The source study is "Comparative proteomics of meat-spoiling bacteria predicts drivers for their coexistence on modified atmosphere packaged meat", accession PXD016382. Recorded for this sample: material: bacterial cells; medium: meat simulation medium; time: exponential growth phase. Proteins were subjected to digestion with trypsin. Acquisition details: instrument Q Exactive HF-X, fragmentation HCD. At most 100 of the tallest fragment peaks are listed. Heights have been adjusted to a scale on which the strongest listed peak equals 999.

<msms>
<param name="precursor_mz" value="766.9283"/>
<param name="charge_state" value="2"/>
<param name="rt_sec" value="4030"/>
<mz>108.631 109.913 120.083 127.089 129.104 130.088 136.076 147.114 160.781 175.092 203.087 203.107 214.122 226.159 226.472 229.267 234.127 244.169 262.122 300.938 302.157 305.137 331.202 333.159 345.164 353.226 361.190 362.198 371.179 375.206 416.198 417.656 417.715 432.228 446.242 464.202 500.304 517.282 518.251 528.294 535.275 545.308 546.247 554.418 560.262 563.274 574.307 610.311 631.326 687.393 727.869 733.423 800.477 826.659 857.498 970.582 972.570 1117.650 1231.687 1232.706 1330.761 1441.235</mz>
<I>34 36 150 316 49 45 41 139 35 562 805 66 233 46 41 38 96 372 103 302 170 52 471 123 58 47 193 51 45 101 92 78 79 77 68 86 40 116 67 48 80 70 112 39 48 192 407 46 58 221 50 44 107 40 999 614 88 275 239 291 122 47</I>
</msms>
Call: AMVNFIGLLGWSPK (confidence 99%)
Mods: none
Theoretical neutral mass: 1531.8221 Da
Error: +13.0 ppm
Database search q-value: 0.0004
Measured neutral mass: 1531.842 Da
Fragment matches: 120.083 immonium F, 129.104 y1-18, 130.088 y1-17, 147.114 y1, 175.092 a2, 203.087 b2, 214.122 int. VN, 226.159 y2-18, 234.127 int. NF-28, 244.169 y2, 262.122 int. NF, 302.157 b3, 331.202 y3, 345.164 int. MVN, 361.190 int. VNF, 371.179 int. WSP, 375.206 int. NFI, 416.198 b4, 432.228 int. NFIG, 517.282 y4, 535.275 a5, 546.247 b5-17, 563.274 b5, 574.307 y5, 687.393 y6, 800.477 y7, 857.498 y8, 970.582 y9, 1117.650 y10, 1231.687 y11, 1330.761 y12